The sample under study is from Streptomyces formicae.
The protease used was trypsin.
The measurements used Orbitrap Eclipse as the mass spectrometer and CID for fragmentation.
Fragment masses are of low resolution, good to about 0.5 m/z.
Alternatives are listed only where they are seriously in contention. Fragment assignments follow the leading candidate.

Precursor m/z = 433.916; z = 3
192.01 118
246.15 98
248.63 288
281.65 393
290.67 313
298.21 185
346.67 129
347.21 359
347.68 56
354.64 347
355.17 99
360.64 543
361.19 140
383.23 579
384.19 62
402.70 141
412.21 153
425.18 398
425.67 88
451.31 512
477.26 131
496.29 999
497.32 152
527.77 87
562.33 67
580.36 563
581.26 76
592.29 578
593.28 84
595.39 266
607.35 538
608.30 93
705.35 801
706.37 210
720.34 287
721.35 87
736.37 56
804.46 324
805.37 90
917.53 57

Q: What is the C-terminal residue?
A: The residue is arginine (R).

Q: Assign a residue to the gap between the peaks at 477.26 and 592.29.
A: Peak-to-peak difference 115.03; matches aspartate (D), residue mass 115.03.

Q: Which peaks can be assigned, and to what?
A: 246.15 = y2 | 383.23 = y3 | 496.29 = y4 | 248.63 = y4 2+ | 595.39 = y5 | 298.21 = y5 2+ | 354.64 = y6 2+ | 412.21 = y7 2+ | 477.26 = b2 | 592.29 = b3 | 705.35 = b4 | 804.46 = b5 | 402.70 = b5 2+ | 917.53 = b6 | 527.77 = b7 2+ | 384.19 = y3 M+1 | 497.32 = y4 M+1 | 593.28 = b3 M+1 | 706.37 = b4 M+1 | 805.37 = b5 M+1

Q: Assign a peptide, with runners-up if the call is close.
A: [TMTpro]-GDDLVLHAR
Match confidence: confident, 99%

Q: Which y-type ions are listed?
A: y2, y3, y4, y5, y6 and y7.